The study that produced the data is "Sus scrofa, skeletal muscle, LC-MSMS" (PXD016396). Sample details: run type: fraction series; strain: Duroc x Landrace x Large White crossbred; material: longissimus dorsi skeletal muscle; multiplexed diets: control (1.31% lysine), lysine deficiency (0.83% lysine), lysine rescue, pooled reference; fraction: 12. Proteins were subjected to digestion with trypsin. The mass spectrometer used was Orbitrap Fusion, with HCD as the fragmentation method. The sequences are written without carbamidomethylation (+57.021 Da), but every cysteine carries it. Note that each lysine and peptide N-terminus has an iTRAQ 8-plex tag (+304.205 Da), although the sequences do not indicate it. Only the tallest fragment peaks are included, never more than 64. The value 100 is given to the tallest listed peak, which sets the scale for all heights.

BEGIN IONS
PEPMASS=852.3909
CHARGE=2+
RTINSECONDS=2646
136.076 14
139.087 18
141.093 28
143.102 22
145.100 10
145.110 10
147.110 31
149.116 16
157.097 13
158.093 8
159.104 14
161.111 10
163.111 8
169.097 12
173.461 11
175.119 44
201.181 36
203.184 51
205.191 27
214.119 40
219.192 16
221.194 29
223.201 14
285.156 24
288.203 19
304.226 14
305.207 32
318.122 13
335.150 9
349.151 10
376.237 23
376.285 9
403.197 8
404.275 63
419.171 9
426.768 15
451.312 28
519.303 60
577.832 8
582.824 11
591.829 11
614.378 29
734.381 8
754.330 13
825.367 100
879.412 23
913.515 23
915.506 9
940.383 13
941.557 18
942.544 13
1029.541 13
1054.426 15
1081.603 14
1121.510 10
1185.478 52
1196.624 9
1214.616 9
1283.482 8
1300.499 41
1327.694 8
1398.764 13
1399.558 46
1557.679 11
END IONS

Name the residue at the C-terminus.
Residue: arginine (R).

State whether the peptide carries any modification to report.
No, nothing to report.

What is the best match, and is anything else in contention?
VDMNDAGNFTCR - firm, 99%

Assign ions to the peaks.
158.093 [y(1)-NH3]; 175.119 [y(1)]; 318.122 [y(2)-NH3]; 335.150 [y(2)]; 376.285 [a(1)]; 404.275 [b(1)]; 419.171 [y(3)-NH3]; 519.303 [b(2)]; 754.330 [y(6)]; 825.367 [y(7)]; 879.412 [b(5)]; 940.383 [y(8)]; 1054.426 [y(9)]; 1121.510 [b(8)]; 1185.478 [y(10)]; 1283.482 [y(11)-NH3]; 1300.499 [y(11)]

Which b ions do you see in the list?
b1, b2, b5 and b8.

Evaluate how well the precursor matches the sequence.
Using the theoretical m/z of 852.3928, one obtains an error of -2.2 ppm.

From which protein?
Ig-like domain-containing protein (A0A5G2QM05), residues 134 to 145; the same sequence is also encoded elsewhere (other genes: 3).